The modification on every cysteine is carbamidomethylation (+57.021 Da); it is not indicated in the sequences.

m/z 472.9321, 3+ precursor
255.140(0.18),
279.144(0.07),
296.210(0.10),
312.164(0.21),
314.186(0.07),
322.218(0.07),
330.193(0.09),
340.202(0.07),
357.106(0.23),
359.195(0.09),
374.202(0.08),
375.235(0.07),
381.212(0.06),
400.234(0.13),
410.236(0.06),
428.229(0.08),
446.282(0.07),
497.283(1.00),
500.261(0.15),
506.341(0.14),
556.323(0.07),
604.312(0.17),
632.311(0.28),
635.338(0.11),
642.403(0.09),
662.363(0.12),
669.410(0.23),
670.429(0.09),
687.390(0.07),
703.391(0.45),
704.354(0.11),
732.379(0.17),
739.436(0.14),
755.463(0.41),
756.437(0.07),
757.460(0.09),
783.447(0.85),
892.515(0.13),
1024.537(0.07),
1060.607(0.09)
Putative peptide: [+26.0157]-LRPLYNHPAGPR
Probability correct: 80%
Competing matches: something unlisted, probability 20%
Precursor neutral mass: 1415.774 Da
Explained peaks: 296.210 is b2 | 312.164 is y3-NH3 | 400.234 is y4 | 497.283 is y5 | 506.341 is b4 | 669.410 is b5 | 755.463 is a6 | 783.447 is b6 | 1024.537 is y9

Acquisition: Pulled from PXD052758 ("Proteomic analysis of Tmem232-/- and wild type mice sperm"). Organism(s): Mus musculus. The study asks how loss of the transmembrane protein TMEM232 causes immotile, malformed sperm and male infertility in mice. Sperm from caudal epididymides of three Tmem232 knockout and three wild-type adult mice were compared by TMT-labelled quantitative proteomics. Sample conditions: material: sperm from caudal epididymis; time: 8 weeks old; multiplexed genotypes: Tmem232 knockout and wild type. Cleavage enzyme: trypsin. Instrument of acquisition: timsTOF Pro. Fragment peaks have been charge-reduced to 1+ wherever their charge could be determined.